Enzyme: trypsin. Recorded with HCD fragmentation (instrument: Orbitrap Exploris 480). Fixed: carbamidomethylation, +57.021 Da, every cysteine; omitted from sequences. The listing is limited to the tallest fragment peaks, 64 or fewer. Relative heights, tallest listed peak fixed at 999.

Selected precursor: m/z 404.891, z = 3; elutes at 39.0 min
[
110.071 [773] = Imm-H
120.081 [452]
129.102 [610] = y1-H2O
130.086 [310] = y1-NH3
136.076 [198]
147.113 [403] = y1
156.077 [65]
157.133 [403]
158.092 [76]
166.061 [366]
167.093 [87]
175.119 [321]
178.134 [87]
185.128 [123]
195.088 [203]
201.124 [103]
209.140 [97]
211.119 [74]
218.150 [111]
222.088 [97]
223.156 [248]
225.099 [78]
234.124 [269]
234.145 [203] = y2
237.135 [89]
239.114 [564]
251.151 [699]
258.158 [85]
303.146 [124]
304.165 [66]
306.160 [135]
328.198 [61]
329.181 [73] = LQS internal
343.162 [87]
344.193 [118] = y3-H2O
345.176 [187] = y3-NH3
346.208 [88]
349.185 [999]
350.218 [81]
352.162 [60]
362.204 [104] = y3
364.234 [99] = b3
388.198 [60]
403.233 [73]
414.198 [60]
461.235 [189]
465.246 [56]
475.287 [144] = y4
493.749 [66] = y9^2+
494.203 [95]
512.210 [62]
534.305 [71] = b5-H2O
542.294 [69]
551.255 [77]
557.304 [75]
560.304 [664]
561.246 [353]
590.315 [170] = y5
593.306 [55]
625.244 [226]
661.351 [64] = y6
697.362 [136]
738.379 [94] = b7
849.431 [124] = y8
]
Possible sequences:
- ILHSTADLQSK: 0.99
Mods: none; Chemical formula: C52H89N15O18; Calculated mass: 1211.6510 Da; Matched intensity: 29%; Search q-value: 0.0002; Neutral mass: 1211.651 Da; Order not shown by the fragments: S4-T5